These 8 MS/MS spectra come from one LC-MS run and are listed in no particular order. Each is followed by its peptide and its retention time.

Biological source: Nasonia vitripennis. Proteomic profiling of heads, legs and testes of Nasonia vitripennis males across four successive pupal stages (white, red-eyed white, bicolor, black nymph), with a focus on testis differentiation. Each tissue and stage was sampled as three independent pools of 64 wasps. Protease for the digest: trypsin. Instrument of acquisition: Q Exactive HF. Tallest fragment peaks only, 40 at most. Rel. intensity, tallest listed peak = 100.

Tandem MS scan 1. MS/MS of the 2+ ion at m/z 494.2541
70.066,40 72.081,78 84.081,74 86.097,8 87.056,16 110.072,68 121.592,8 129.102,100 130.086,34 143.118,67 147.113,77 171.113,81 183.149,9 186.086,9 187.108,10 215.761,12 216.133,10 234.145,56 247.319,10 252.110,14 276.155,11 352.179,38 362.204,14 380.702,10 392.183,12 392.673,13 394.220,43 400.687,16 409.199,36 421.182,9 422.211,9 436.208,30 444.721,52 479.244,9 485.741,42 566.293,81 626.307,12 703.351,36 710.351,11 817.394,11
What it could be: {"VANHGFQSK": "99%"}
Fragment annotation:
| m/z | ion |
|---|---|
| 72.08 | immonium V |
| 84.08 | immonium K-NH3 |
| 87.06 | immonium N |
| 110.07 | immonium H |
| 129.10 | y1-H2O |
| 130.09 | y1-NH3 |
| 143.12 | a2 |
| 147.11 | y1 |
| 171.11 | b2 |
| 186.09 | internal AN |
| 216.13 | y2-H2O |
| 234.15 | y2 |
| 252.11 | internal NH |
| 352.18 | y6++ |
| 362.20 | y3 |
| 394.22 | a4 |
| 400.69 | y7-NH3++ |
| 409.20 | y7++ |
| 422.21 | b4 |
| 436.21 | y8-NH3++ |
| 444.72 | y8++ |
| 485.74 | p-NH3++ |
| 566.29 | y5 |
| 626.31 | b6 |
| 703.35 | y6 |
| 817.39 | y7 |
Retention time: 8.7 min

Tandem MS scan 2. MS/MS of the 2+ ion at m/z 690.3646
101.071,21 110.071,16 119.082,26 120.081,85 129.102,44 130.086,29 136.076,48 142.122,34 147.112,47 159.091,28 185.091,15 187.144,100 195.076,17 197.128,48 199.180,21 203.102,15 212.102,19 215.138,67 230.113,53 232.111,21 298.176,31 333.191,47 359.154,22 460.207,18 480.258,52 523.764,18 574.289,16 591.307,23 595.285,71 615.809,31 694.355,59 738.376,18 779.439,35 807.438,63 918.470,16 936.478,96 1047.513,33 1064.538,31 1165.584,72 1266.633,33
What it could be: {"ITTQELVDFWK": "99%"}
Fragment annotation:
| m/z | ion |
|---|---|
| 101.07 | immonium Q |
| 120.08 | immonium F |
| 129.10 | y1-H2O |
| 130.09 | y1-NH3 |
| 147.11 | y1 |
| 159.09 | immonium W |
| 185.09 | internal TT-H2O |
| 187.14 | a2 |
| 197.13 | b2-H2O |
| 203.10 | internal TT |
| 212.10 | internal TQ-H2O |
| 215.14 | b2 |
| 230.11 | internal TQ |
| 298.18 | b3-H2O |
| 333.19 | y2 |
| 359.15 | internal TQE |
| 480.26 | y3 |
| 523.76 | y8-H2O++ |
| 574.29 | y9-H2O++ |
| 595.29 | y4 |
| 694.36 | y5 |
| 807.44 | y6 |
| 918.47 | y7-H2O |
| 936.48 | y7 |
| 1047.51 | y8-NH3 |
| 1064.54 | y8 |
| 1165.58 | y9 |
| 1266.63 | y10 |
Retention time: 82.5 min

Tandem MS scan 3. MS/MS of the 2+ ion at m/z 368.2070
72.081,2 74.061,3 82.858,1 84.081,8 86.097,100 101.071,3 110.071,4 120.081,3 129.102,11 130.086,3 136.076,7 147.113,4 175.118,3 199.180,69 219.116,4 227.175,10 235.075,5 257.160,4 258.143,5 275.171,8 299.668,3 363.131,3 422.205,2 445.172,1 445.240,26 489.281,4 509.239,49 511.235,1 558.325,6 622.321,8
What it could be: {"ILSSGMK": "99%"}
Fragment annotation:
| m/z | ion |
|---|---|
| 84.08 | immonium K-NH3 |
| 86.10 | immonium L/I |
| 129.10 | y1-H2O |
| 130.09 | y1-NH3 |
| 147.11 | y1 |
| 199.18 | a2 |
| 227.18 | b2 |
| 363.13 | internal SSGM |
| 422.21 | y4 |
| 509.24 | y5 |
| 622.32 | y6 |
Retention time: 10.8 min

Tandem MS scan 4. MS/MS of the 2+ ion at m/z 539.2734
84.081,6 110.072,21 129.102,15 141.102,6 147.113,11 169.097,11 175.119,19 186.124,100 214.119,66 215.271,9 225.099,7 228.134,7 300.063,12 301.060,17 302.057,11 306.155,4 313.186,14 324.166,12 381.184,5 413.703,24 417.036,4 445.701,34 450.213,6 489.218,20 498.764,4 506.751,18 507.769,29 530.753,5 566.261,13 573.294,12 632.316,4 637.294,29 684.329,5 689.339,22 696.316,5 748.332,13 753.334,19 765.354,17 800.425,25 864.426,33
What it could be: {"NVVQAGQSM(ox)K": "99%"}
Fragment annotation:
| m/z | ion |
|---|---|
| 84.08 | immonium K-NH3 |
| 129.10 | y1-H2O |
| 147.11 | y1 |
| 186.12 | a2 |
| 214.12 | b2 |
| 228.13 | internal VQ |
| 313.19 | b3 |
| 381.18 | y3 |
| 530.75 | p-NH3++ |
| 566.26 | y5 |
| 637.29 | y6 |
| 748.33 | y7-NH3 |
| 765.35 | y7 |
| 800.43 | y8-CH4SO |
| 864.43 | y8 |
Likely also present: VSHGM(ox)VGMSR (2+, m/z 538.75): y1 175.12, b3 324.17, y4 450.21, y6 696.32, y7 753.33
Retention time: 11.3 min

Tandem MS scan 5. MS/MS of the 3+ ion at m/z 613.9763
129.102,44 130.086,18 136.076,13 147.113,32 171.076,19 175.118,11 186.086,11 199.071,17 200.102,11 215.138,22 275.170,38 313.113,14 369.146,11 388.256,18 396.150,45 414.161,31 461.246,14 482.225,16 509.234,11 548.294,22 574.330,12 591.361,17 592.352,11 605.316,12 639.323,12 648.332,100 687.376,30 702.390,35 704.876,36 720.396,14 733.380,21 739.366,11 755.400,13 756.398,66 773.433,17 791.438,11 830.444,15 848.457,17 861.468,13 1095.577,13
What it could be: {"ESNTIAESFKQNSGTVK": "99%"}
Fragment annotation:
| m/z | ion |
|---|---|
| 129.10 | y1-H2O |
| 130.09 | y1-NH3 |
| 147.11 | y1 |
| 199.07 | b2-H2O |
| 313.11 | b3-H2O |
| 414.16 | b4-H2O |
| 548.29 | y10++ |
| 605.32 | y6 |
| 639.32 | y12-H2O++ |
| 648.33 | y12++ |
| 704.88 | y13++ |
| 733.38 | y7 |
| 755.40 | y14++ |
| 861.47 | y8 |
| 1095.58 | y10 |
Retention time: 33.9 min

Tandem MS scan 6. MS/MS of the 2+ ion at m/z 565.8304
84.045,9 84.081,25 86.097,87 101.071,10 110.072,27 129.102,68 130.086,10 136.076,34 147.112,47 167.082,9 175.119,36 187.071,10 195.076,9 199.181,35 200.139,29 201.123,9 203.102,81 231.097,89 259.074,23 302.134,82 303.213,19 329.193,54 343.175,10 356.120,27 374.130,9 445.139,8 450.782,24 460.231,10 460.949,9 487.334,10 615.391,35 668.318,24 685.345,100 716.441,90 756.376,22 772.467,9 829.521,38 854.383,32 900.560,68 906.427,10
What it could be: {"TEALTQAIRK": "99%"}
Fragment annotation:
| m/z | ion |
|---|---|
| 84.05 | immonium E-H2O |
| 84.08 | immonium K-NH3 |
| 86.10 | immonium L/I |
| 101.07 | immonium Q |
| 129.10 | y1-H2O |
| 130.09 | y1-NH3 |
| 147.11 | y1 |
| 203.10 | a2 |
| 231.10 | b2 |
| 302.13 | b3 |
| 303.21 | y2 |
| 450.78 | y8++ |
| 487.33 | y4 |
| 615.39 | y5 |
| 716.44 | y6 |
| 829.52 | y7 |
| 900.56 | y8 |
Likely also present: SGGGDAPQMPGR (2+, m/z 565.26): y1 175.12, y3 329.19, b5 374.13, y4 460.23, y6 685.35, y7 756.38
Retention time: 23.6 min

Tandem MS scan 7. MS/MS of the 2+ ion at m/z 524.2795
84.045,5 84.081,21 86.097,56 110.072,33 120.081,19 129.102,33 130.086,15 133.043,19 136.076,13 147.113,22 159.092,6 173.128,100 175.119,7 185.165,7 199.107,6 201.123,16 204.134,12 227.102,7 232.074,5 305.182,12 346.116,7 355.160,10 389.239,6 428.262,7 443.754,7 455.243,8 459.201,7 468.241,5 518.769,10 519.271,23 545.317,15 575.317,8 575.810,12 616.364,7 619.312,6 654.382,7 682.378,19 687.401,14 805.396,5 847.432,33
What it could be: {"SIC(cam)ANLLEK": "99%"}
Fragment annotation:
| m/z | ion |
|---|---|
| 84.05 | immonium E-H2O |
| 84.08 | immonium K-NH3 |
| 86.10 | immonium L/I |
| 129.10 | y1-H2O |
| 130.09 | y1-NH3 |
| 133.04 | immonium C(cam) |
| 147.11 | y1 |
| 173.13 | a2 |
| 201.12 | b2 |
| 232.07 | internal C(cam)A |
| 346.12 | internal C(cam)AN |
| 389.24 | y3 |
| 459.20 | internal IC(cam)AN |
| 616.36 | y5 |
| 687.40 | y6 |
| 847.43 | y7 |
Retention time: 45.9 min

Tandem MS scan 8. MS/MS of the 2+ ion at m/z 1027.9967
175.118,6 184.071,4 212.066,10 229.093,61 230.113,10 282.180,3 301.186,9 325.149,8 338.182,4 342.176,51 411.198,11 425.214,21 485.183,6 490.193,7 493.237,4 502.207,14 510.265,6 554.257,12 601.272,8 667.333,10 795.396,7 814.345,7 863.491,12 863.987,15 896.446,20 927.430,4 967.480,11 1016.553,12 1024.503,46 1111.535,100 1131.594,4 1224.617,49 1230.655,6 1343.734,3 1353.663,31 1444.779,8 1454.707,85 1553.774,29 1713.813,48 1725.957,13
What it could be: {"NNIC(cam)VTEISGATQLESYR": "99%"}
Fragment annotation:
| m/z | ion |
|---|---|
| 175.12 | y1 |
| 212.07 | b2-NH3 |
| 229.09 | b2 |
| 230.11 | internal TQ |
| 325.15 | b3-NH3 |
| 338.18 | y2 |
| 342.18 | b3 |
| 425.21 | y3 |
| 485.18 | b4-NH3 |
| 490.19 | internal C(cam)VTE |
| 502.21 | b4 |
| 554.26 | y4 |
| 601.27 | b5 |
| 667.33 | y5 |
| 795.40 | y6 |
| 814.35 | b7-NH3 |
| 896.45 | y7 |
| 927.43 | b8-NH3 |
| 967.48 | y8 |
| 1024.50 | y9 |
| 1111.54 | y10 |
| 1224.62 | y11 |
| 1353.66 | y12 |
| 1454.71 | y13 |
| 1553.77 | y14 |
| 1713.81 | y15 |
Retention time: 67.1 min